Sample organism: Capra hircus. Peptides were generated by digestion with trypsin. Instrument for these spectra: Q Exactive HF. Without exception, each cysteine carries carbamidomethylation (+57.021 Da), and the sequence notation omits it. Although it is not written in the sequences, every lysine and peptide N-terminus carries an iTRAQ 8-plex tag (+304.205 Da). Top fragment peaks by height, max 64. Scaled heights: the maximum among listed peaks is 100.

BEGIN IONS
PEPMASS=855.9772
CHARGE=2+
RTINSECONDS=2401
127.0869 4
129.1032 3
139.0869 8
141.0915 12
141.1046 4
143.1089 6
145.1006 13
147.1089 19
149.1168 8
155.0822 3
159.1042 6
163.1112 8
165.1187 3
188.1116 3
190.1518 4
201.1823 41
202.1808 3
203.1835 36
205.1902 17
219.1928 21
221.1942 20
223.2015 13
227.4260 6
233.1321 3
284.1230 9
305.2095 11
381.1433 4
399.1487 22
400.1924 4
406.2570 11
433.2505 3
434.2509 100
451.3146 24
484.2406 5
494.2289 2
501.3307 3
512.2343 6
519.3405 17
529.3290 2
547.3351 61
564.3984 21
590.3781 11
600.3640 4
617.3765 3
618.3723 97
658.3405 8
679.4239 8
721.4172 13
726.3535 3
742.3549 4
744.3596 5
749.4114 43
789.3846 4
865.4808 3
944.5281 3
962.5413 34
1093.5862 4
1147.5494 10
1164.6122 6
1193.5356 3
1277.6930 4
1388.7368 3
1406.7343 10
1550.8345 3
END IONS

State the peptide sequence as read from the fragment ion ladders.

Precursor at m/z 855.9772 and 2+, hence neutral mass 1709.940 Da.

y ions: C-terminus first, starting mass water plus a proton (19.018):
y1 451.3146: +432.2968 = K(+304.21)
y2 564.3984: +113.0838 = L/I
y3 679.4239: +115.0255 = D
y5 865.4808: +186.0569 = a gap consistent with A + D, or E + G
y6 962.5413: +97.0605 = P
y7 1093.5862: +131.0449 = M
y8 1164.6122: +71.0260 = A
y9 1277.6930: +113.0808 = L/I
From the last y ion to the whole peptide (MH+): 433.25 = E with the terminal +304.21

We read the b series from the N-terminus, starting from a proton (1.007):
b1 434.2509: +433.2436 = E with the terminal +304.21
b2 547.3351: +113.0842 = L/I
b3 618.3723: +71.0372 = A
b4 749.4114: +131.0391 = M
b? 1147.5494: +398.1380 = a gap, left open
From the final b ion to the whole peptide (MH+ minus water): 545.39 = a gap consistent with K(+304.21) + L/I

Reading, N- to C-terminus: ELAMP[gap 186.0569]DLK (unresolved stretches are given as masses). Any L could be I.

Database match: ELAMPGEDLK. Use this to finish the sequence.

186.0569 Da is GE, whose residues add up to 186.064.
Its calculated mass is 1709.948 Da, and the precursor gives 1709.940.

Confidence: 99%
Fragment ions:
ion	m/z
internal PG-CO	127.0869
internal PG	155.0822
internal PGE	284.1230
cleaved tag	305.2095
internal PGED	399.1487
a1	406.2570
y5²⁺	433.2505
b1	434.2509
y1	451.3146
internal PGEDL	512.2343
a2	519.3405
b2-H2O	529.3290
b2	547.3351
y2	564.3984
a3	590.3781
b3-H2O	600.3640
b3	618.3723
y3	679.4239
a4	721.4172
b4	749.4114
y5	865.4808
y6-H2O	944.5281
y6	962.5413
y7	1093.5862
b8	1147.5494
y8	1164.6122
y9	1277.6930